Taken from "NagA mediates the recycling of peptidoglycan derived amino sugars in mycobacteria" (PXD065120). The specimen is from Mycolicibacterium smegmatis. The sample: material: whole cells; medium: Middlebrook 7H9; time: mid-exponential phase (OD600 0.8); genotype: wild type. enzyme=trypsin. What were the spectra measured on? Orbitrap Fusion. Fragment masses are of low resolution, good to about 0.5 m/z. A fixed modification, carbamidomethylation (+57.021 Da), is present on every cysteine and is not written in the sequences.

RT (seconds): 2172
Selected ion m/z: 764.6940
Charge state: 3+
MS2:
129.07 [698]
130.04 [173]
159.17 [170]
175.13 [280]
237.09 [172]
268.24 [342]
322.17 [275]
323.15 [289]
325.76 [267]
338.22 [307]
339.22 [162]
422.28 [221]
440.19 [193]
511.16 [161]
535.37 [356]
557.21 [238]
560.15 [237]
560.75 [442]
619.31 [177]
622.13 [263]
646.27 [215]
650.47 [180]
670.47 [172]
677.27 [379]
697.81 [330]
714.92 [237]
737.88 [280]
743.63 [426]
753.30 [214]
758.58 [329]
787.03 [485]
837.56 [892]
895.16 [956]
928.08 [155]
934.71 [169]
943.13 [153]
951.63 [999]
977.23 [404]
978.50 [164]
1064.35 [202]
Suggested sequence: M[Oxidation]DKLDTGSHGDLQLDDGRFR [99%]
Theoretical neutral mass: 2291.0601 Da
Precursor error: +0.0 ppm
Matched intensity: 50%
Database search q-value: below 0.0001
Source protein: Cupin 2, conserved barrel (MSMEG_2571, A0QVH0)
Organism: Mycolicibacterium smegmatis
Order taken from the database: M1-K3, G10-D15, G17-R18
Peaks accounted for: 175.13 y1, 322.17 y2, 535.37 y4, 268.24 y4++, 650.47 y5, 325.76 y5++, 646.27 y11++, 714.92 y12++, 758.58 y13++, 787.03 y14++, 837.56 y15++, 895.16 y16++, 951.63 y17++, 619.31 b5, 977.23 b18-H2O++